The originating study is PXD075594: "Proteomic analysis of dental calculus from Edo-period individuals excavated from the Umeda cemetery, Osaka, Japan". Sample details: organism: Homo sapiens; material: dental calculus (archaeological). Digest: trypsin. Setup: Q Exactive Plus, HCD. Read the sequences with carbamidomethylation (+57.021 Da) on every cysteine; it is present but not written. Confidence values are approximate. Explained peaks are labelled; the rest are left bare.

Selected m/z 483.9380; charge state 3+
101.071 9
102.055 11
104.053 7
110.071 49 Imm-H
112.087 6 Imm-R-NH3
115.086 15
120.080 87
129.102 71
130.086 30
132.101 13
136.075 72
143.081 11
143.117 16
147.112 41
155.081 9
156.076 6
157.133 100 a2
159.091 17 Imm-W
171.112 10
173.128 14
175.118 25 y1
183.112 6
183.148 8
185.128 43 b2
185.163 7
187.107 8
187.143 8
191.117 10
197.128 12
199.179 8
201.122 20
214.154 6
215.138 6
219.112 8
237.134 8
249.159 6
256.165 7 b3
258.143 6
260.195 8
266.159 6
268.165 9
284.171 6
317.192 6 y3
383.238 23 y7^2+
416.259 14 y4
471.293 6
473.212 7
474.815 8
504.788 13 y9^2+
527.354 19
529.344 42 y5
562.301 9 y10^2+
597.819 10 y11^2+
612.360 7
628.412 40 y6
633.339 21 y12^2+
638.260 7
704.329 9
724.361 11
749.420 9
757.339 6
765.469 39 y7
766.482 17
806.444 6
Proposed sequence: ALAADGWHVIVAAR
Estimated confidence: almost certain, 99%
Molecular formula: C66H104N20O17
Calculated monoisotopic mass: 1448.7888 Da
Bond coverage: 10 of 13
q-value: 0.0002
Neutral mass: 1448.792 Da